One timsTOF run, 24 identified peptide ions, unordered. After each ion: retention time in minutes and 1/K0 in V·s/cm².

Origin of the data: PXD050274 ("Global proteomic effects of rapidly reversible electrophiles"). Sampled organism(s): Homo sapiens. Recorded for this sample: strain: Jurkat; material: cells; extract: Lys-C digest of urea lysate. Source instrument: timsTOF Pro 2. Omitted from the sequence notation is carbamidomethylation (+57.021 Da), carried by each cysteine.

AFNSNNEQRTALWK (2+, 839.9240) RT 25.1 min; 1/K0 = 1.076
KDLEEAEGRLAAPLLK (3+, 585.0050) RT 29.8 min; 1/K0 = 0.912
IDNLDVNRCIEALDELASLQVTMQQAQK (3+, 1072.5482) RT 48.6 min; 1/K0 = 1.165
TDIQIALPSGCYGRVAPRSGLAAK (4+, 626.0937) RT 31.5 min; 1/K0 = 0.936
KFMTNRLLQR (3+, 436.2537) RT 22.1 min; 1/K0 = 0.725
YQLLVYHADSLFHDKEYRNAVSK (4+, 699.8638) RT 31.5 min; 1/K0 = 0.944
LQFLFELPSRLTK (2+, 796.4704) RT 42.9 min; 1/K0 = 1.093
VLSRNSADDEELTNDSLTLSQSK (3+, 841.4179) RT 28.2 min; 1/K0 = 1.041
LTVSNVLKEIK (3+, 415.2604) RT 33.3 min; 1/K0 = 0.756
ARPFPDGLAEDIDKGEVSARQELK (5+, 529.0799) RT 33.6 min; 1/K0 = 0.857
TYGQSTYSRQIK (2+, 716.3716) RT 18.0 min; 1/K0 = 1.003
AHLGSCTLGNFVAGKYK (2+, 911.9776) RT 28.1 min; 1/K0 = 1.166
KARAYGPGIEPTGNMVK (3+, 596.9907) RT 22.1 min; 1/K0 = 0.863
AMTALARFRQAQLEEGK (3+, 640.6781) RT 27.4 min; 1/K0 = 0.916
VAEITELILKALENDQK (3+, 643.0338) RT 49.2 min; 1/K0 = 0.959
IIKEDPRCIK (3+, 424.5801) RT 18.1 min; 1/K0 = 0.778
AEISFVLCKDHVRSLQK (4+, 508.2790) RT 27.3 min; 1/K0 = 0.801
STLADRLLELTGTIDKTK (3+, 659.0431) RT 42.1 min; 1/K0 = 0.933
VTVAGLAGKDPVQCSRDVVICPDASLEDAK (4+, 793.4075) RT 33.1 min; 1/K0 = 1.029
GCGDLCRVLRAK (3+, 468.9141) RT 22.9 min; 1/K0 = 0.756
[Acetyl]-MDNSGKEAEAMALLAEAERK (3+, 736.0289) RT 38.8 min; 1/K0 = 1.025
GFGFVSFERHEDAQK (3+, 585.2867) RT 29.3 min; 1/K0 = 0.857
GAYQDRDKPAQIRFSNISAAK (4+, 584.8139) RT 23.5 min; 1/K0 = 0.895
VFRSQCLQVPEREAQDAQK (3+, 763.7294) RT 23.2 min; 1/K0 = 0.979